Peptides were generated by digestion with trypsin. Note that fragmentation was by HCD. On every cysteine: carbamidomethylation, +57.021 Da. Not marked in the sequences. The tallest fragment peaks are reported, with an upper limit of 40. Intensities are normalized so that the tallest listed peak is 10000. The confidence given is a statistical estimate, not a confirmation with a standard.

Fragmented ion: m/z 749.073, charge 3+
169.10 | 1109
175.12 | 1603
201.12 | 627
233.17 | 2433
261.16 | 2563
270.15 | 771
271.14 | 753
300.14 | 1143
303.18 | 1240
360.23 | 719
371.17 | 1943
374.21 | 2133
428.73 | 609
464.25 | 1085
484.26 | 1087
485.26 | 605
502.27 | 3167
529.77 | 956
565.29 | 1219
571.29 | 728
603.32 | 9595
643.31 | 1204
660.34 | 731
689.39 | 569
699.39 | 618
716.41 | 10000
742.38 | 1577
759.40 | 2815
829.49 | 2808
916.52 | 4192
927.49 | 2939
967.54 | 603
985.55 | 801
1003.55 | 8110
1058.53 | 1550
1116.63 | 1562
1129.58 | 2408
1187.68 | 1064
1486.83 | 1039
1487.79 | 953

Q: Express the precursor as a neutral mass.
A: 2244.197 Da, from (m/z − 1.00728) × 3.

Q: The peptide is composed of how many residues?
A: Peptide length = 21 residues.

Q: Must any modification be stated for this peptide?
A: Negative.

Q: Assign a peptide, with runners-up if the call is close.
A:
1. FLVENGVPAMAISSLLTQAQR (prob. 0.99)

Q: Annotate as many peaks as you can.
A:
- 169.10: internal PA
- 175.12: y1
- 201.12: internal IS
- 233.17: a2
- 261.16: b2
- 271.14: internal NGV
- 300.14: internal PAM
- 303.18: y2
- 360.23: b3
- 371.17: internal PAMA
- 374.21: y3
- 484.26: y4-H2O
- 502.27: y4
- 571.29: internal PAMAIS
- 603.32: b5
- 643.31: b6-NH3
- 660.34: b6
- 699.39: y6-NH3
- 716.41: y6
- 742.38: b7-NH3
- 759.40: b7
- 829.49: y7
- 916.52: y8
- 927.49: b9
- 985.55: y9-H2O
- 1003.55: y9
- 1058.53: b10
- 1116.63: y10
- 1129.58: b11
- 1187.68: y11
- 1486.83: y14

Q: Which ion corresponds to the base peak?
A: The peak at m/z 716.41 is assigned to y6, which represents the last 6 residues (LTQAQR), charge 1+.

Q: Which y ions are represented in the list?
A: y1, y2, y3, y4, y6, y7, y8, y9, y10, y11 and y14.

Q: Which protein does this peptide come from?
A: ATP-dependent RNA helicase (B9G79_02180, A0A1Z3N4Q4, Bdellovibrio bacteriovorus), residues 281 to 301.

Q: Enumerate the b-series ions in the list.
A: b2, b3, b5, b6, b7, b9, b10 and b11.